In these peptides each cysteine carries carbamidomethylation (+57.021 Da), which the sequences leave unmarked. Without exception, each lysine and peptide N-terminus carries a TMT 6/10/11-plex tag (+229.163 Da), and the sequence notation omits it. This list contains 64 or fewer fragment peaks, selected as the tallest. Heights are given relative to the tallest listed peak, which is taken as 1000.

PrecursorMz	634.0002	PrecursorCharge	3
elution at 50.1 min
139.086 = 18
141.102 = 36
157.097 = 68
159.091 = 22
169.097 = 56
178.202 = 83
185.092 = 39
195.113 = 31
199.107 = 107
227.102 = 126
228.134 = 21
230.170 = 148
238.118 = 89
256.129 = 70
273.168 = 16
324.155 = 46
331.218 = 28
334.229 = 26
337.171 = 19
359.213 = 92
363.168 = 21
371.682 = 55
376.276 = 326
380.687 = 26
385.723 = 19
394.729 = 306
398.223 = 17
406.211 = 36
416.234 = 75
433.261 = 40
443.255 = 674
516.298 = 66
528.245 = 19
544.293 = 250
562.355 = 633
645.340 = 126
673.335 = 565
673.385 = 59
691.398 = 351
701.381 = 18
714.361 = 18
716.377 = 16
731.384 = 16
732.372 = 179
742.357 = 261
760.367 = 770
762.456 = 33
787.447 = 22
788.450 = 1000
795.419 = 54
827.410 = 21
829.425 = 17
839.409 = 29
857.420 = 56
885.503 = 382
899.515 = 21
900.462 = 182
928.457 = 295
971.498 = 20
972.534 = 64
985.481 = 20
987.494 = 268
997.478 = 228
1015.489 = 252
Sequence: EGQESPASPPEWK (near certain)
Molecular formula: C79[13C]8H132N18[15N]2O27
Theoretical neutral mass: 1898.9780 Da
Error: +0.4 ppm
Intensity explained: 93%
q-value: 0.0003
Peak identities: internal PA-28 141.10; internal SP-28 157.10; imm W 159.09; internal PA 169.10; internal SP 185.09; internal PP 195.11; internal PE-28 199.11; internal PE 227.10; whole tag 230.17; internal SPA-18 238.12; internal SPA 256.13; y2-17^2+ 273.17; internal PPE 324.16; a1 331.22; b1 359.21; y1 376.28; y4-18^2+ 385.72; y4^2+ 394.73; b2-18 398.22; b2 416.23; y5^2+ 443.26; a3 516.30; b3 544.29; y2 562.36; a4 645.34; b4 673.34; y3-18 673.39; y3 691.40; a5 732.37; b5-18 742.36; b5 760.37; y4 788.45; a6 829.43; b6-18 839.41; b6 857.42; y5 885.50; a7 900.46; b7 928.46; y6 972.53; a8 987.49; b8-18 997.48; b8 1015.49

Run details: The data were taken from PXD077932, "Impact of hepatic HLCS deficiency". Material from Mus musculus was analysed. Experimental condition: run type: fraction series; material: liver; genotype: Hlcs floxed; time: 24 h fasted; tmt mix: eGFP-injected control and iCre-injected Hlcs liver knockout; fraction: 18. Cleavage enzyme: trypsin. The mass spectrometer used was Orbitrap Fusion Lumos, with HCD as the fragmentation method.